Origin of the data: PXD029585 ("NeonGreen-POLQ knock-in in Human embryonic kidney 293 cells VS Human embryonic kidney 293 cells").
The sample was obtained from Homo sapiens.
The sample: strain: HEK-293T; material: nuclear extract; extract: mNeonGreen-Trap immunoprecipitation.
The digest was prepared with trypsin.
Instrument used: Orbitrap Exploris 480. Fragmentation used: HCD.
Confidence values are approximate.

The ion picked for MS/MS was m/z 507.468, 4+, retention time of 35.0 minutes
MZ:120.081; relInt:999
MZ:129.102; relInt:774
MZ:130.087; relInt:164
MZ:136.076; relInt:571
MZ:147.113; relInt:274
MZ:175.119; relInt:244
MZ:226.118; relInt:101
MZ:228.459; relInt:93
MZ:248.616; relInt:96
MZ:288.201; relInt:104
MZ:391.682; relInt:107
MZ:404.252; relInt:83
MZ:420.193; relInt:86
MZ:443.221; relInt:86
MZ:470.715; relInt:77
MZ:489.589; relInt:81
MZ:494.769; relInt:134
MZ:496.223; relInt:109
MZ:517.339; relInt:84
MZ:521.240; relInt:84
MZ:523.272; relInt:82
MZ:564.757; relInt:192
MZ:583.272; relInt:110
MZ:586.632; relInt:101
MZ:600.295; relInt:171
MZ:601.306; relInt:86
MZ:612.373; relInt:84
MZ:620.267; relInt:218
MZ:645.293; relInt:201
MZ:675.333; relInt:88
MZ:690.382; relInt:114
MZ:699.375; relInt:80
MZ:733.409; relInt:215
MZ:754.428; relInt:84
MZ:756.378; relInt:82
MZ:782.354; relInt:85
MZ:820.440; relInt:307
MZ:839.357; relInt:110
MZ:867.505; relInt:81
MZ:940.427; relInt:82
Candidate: YGDGGSSFQSTTGHCVHMR
P(correct): 90%
Mods: none | Source protein: Heterogeneous nuclear ribonucleoprotein H2 (HNRNPH2, P55795) | Precursor neutral mass: 2025.843 Da | Order not fixed by the main ion series: Y1-Q9, C15-V16, H17-M18
Interpreted peaks: 120.081 (immonium F) | 136.076 (immonium Y) | 175.119 (y1) | 391.682 (y6^2+) | 420.193 (y7^2+) | 443.221 (y3) | 470.715 (y8^2+) | 521.240 (y9^2+) | 564.757 (y10^2+) | 620.267 (y11-NH3^2+) | 645.293 (y5) | 782.354 (y6) | 940.427 (y8)
Likely also present: DKLDQVSSEIKEK [z=3] - 147.113 (y1) | 404.252 (y3) | 517.339 (y4) | 600.295 (b5) | 733.409 (y6) | 820.440 (y7)